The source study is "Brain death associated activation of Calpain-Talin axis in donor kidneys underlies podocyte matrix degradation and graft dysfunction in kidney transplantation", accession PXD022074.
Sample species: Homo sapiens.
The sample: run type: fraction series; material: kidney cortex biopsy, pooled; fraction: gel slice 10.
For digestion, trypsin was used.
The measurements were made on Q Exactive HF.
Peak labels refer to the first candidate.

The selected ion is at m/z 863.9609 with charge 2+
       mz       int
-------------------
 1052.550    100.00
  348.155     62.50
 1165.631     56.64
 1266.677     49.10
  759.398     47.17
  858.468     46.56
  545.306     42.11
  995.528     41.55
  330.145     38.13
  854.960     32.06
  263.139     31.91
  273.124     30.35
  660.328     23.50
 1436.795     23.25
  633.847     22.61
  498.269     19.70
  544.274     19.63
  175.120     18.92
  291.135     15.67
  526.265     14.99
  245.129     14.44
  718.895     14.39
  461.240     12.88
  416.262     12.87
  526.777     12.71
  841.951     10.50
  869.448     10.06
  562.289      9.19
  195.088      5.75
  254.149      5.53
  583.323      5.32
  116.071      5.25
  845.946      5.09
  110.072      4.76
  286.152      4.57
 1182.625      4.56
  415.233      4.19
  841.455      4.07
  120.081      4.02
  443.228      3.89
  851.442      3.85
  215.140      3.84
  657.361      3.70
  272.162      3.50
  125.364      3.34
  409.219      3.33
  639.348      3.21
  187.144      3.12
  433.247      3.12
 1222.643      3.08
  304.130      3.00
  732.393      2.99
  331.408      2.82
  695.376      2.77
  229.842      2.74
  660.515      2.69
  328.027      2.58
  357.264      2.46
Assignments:
- 175.120: y1 +R
- 416.262: y3 +IQ
- 545.306: y4 +E
- 660.328: y5 +D
- 759.398: y6 +V
- 858.468: y7 +V
- 995.528: y8 +H
- 498.269: y8++
- 1052.550: y9 +G
- 526.777: y9++
- 1165.631: y10 +L
- 583.323: y10++
- 1266.677: y11 +T
- 633.847: y11++
- 1436.795: y13 +GL
- 718.895: y13++
- 291.135: b2 +(ac)-TF
- 348.155: b3 +G
- 461.240: b4 +L
- 562.289: b5 +T
- 732.393: b7 +LG
- 869.448: b8 +H
- 1182.625: b11 +VVD
- 286.152: y2-NH3
- 841.455: y7-NH3
- 273.124: b2-H2O
- 330.145: b3-H2O
- 443.228: b4-H2O
- 544.274: b5-H2O
- 657.361: b6-H2O
- 851.442: b8-H2O
- 116.071: a1
- 263.139: a2
- 433.247: a4
- 854.960: p-H2O++
- 187.144: internal-LT-CO
- 195.088: internal-GH
- 215.140: internal-LT
- 254.149: internal-GLT-H2O
- 272.162: internal-GLT
- 409.219: internal-TLGH
- 110.072: imm. H
- 120.081: imm. F
Match: (ac)-TFGLTLGHVVDEIQR
Chance of being right: 0.80
Lower-ranked matches: none found